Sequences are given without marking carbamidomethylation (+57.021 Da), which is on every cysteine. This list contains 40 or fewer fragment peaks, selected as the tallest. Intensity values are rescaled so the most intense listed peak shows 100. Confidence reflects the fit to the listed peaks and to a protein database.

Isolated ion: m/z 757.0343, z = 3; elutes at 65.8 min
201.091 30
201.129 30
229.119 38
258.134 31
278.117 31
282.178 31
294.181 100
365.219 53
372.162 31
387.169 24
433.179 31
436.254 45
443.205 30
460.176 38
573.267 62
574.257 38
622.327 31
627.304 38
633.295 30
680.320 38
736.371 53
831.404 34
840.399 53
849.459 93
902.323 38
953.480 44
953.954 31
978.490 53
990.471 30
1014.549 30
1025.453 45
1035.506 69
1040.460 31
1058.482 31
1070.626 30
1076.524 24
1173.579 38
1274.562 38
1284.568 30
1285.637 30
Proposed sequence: EAYNLVRDDNTEINWAAFK
Confidence in the match: very high, 99%
Molecular formula: C101H149N27O33 | Matched intensity: 50% | Cleavages seen: 9 of 18 | Measured neutral mass: 2268.081 Da
Assignments:
m/z 201.091: b2
m/z 294.181: y2
m/z 365.219: y3
m/z 372.162: int NWA
m/z 436.254: y4
m/z 443.205: int NWAA
m/z 460.176: b4-H2O
m/z 573.267: b5-H2O
m/z 574.257: b5-NH3
m/z 622.327: y5
m/z 736.371: y6
m/z 831.404: y14-NH3²⁺
m/z 849.459: y7
m/z 953.480: y16²⁺
m/z 978.490: y8
m/z 1058.482: b9-H2O
m/z 1274.562: b11-NH3

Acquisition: organism=Oncorhynchus mykiss. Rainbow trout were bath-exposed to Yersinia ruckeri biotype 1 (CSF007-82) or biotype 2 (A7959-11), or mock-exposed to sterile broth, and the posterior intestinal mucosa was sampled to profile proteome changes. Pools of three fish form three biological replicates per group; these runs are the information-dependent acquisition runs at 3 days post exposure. The sample: material: posterior intestinal mucosa; treatment: Yersinia ruckeri biotype 2 (A7959-11) bath exposure; time: 3 days post exposure; extract: FASP tryptic digest. The proteins were cleaved with trypsin. Instrument for these spectra: TripleTOF 5600.